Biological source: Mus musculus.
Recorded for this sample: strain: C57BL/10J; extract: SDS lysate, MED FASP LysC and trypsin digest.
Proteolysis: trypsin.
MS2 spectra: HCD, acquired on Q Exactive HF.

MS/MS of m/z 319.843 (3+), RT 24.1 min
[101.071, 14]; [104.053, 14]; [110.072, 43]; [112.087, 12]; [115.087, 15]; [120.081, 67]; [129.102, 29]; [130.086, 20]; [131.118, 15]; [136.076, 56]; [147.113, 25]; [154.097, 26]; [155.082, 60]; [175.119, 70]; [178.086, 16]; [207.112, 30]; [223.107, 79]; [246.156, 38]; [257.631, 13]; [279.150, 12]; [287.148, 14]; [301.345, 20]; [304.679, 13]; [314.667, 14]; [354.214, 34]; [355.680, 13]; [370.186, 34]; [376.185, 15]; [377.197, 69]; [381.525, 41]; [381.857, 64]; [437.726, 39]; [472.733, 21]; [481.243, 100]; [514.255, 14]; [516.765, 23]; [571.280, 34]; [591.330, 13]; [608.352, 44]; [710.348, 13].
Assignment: SYVFRGTK
ID confidence: almost certain
Formula: C44H68N12O12
Intensity explained: 31%
Bond coverage: 4 of 7
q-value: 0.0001
Measured neutral mass: 956.507 Da
Fragment annotation: 112.087 imm(R-17); 120.081 imm(F); 129.102 y1-18; 130.086 y1-17; 136.076 imm(Y); 147.113 y1; 223.107 a2; 304.679 y5^2+; 354.214 y6^2+; 355.680 b6^2+; 591.330 y5-17; 608.352 y5